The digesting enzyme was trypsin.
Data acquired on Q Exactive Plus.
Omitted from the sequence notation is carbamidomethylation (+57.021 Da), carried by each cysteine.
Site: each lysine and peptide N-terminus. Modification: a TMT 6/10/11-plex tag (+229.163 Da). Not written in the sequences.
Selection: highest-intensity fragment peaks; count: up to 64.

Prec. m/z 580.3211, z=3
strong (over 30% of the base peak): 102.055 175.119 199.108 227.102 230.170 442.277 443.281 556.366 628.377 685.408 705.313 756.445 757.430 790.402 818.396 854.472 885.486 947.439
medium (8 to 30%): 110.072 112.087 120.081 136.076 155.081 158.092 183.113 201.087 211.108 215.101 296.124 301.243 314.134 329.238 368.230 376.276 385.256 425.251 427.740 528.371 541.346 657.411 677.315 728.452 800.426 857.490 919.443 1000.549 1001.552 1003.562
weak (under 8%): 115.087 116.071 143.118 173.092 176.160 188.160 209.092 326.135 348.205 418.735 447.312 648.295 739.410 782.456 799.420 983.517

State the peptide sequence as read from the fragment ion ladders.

Precursor m/z = 580.3211, charge = 3+, neutral mass = 1737.941 Da.

The y series goes from the C-terminus, and its starting value is water plus a proton (19.018):
y1 175.119: +156.101 = R
y3 385.256: +210.137 = possibly L/I + P (order not shown)
y4 442.277: +57.021 = G
y5 541.346: +99.069 = V
y6 628.377: +87.031 = S
y8 854.472: +226.095 = possibly E + P (order not shown)
y9 983.517: +129.045 = E
Final y -> MH+: 755.43 = a gap, not read here

Stepping through the b ions from the N-terminus, beginning from a proton (1.007):
b1 329.238: +328.231 = V with the terminal +229.16
b? 443.281: +114.043 = maybe N, or G + G
b? 556.366: +113.085 = L/I
b? 685.408: +129.042 = E
b? 756.445: +71.037 = A
b? 885.486: +129.041 = E

These singly charged ions give only part of the sequence: V[gap 114.043]LEAE[gap 226.095]SVG[gap 210.137]R. Mass does not tell L from I, so L stands for either.

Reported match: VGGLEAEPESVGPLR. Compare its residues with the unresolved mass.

The gap of 114.043 is GG, calculated 114.043.
The gap of 226.095 is PE, calculated 226.095.
The gap of 210.137 is PL, calculated 210.137.
The whole peptide comes to 1737.946 Da, against 1737.941 measured.

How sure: near certain
Matched peaks: [(102.055, "immonium E"), (685.408, "b(5)"), (854.472, "y(8)"), (230.170, "tag ion"), (628.377, "y(6)"), (556.366, "b(4)"), (443.281, "b(3)"), (756.445, "b(6)"), (175.119, "y(1)"), (442.277, "y(4)"), (199.108, "EP-CO internal"), (885.486, "b(7)"), (227.102, "EP internal"), (528.371, "a(4)"), (427.740, "y(8)²⁺"), (657.411, "a(5)"), (425.251, "y(4)-NH3"), (541.346, "y(5)"), (201.087, "EA internal"), (857.490, "a(7)"), (329.238, "b(1)"), (314.134, "PES internal"), (155.081, "GP internal"), (296.124, "PES-H2O internal"), (368.230, "y(3)-NH3"), (728.452, "a(6)"), (301.243, "a(1)"), (385.256, "y(3)"), (158.092, "y(1)-NH3"), (112.087, "immonium R-NH3"), (739.410, "y(7)-H2O"), (209.092, "EP-H2O internal"), (173.092, "EA-CO internal"), (983.517, "y(9)"), (418.735, "y(8)-H2O²⁺")]